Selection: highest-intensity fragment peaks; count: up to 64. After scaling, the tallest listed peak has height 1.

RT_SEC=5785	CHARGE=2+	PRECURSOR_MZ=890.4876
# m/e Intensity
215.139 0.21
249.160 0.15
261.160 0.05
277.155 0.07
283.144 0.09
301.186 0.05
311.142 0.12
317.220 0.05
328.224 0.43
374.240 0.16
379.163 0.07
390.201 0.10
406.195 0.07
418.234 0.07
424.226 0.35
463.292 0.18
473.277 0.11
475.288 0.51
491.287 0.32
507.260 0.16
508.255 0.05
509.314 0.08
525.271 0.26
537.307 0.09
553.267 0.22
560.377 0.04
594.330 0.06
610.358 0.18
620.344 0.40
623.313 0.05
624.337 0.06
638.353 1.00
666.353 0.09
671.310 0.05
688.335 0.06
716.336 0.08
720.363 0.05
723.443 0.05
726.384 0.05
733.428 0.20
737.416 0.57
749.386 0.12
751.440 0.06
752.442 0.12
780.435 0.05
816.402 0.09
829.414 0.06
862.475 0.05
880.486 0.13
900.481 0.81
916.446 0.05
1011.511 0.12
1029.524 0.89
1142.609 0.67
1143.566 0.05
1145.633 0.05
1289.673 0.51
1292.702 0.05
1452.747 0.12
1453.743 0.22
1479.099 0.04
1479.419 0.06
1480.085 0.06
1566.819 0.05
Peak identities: 317.220 y3 +GIK; 374.240 y4 +G; 475.288 y5 +T; 737.416 y7 +VY; 900.481 y8 +Y; 1029.524 y9 +E; 1289.673 y11 +FL; 1452.747 y12 +Y; 215.139 b2 +TI; 328.224 b3 +L; 491.287 b4 +Y; 638.353 b5 +F; 751.440 b6 +L; 880.486 b7 +E; 1142.609 b9 +YV; 1011.511 y9-H2O; 473.277 b4-H2O; 620.344 b5-H2O; 733.428 b6-H2O; 862.475 b7-H2O; 463.292 a4; 610.358 a5; 723.443 a6; 249.160 int LY-CO; 261.160 int FL; 277.155 int LY; 379.163 int YTGG; 390.201 int FLE; 406.195 int LEY; 424.226 int LYF; 537.307 int ILYF; 553.267 int YFLE
Call: TILYFLEYVYTGGIK [0.99]
Mods: none
Molecular formula: C88H130N16O23
Calculated monoisotopic mass: 1778.9495 Da
Bond coverage: 11 of 14
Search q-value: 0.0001

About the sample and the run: The sample is from Adineta vaga. Sample conditions: material: whole animal soluble protein extract. The enzyme used for digestion was trypsin. The instrument was timsTOF Pro.